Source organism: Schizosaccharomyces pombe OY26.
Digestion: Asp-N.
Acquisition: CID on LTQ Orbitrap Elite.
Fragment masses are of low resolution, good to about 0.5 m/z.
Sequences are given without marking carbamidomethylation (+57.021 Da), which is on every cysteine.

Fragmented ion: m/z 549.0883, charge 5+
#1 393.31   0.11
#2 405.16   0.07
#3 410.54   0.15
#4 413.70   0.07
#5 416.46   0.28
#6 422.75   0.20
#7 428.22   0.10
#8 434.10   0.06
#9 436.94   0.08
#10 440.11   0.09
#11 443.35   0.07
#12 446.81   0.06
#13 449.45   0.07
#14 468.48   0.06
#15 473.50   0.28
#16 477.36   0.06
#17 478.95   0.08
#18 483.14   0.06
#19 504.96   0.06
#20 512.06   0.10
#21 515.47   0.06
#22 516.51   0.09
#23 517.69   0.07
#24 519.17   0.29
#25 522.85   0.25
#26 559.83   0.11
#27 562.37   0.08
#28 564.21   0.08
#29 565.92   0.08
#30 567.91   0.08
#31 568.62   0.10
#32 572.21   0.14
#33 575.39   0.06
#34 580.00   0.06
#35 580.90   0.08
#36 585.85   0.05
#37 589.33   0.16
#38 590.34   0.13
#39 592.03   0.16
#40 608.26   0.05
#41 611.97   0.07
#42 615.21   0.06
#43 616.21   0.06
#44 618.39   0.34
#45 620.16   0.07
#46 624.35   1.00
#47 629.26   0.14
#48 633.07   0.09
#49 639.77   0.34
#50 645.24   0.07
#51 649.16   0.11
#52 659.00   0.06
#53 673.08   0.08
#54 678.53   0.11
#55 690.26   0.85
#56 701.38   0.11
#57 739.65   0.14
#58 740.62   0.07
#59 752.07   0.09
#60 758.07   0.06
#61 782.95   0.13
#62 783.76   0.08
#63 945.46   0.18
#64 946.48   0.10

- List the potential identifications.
  DNLKHTYPAHSVTFGKPFEVNRLA
Assignment confidence: confident, 99%

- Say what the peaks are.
  y5	572.21
y6	701.38
y8	945.46
y11++	639.77
y12++	690.26
y13++	739.65
y14++	782.95
y17+++	624.35
y18+++	678.53
b5	608.26
b10++	589.33
b11++	633.07
y8++ or y4	473.50
y8 iso1	946.48

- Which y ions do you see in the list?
  y5, y6, y8, y11, y12, y13, y14, y17 and y18.

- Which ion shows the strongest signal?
  The peak at m/z 624.35 is the ion y17+++, which here means the last 17 residues (PAHSVTFGKPFEVNRLA), charge 3+.

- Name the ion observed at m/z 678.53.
  It is y18+++ at m/z 678.53: the last 18 residues (YPAHSVTFGKPFEVNRLA), charge 3+.

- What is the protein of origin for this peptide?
  Phenylalanine--tRNA ligase beta subunit (frs1, O42849), residues 364 to 387.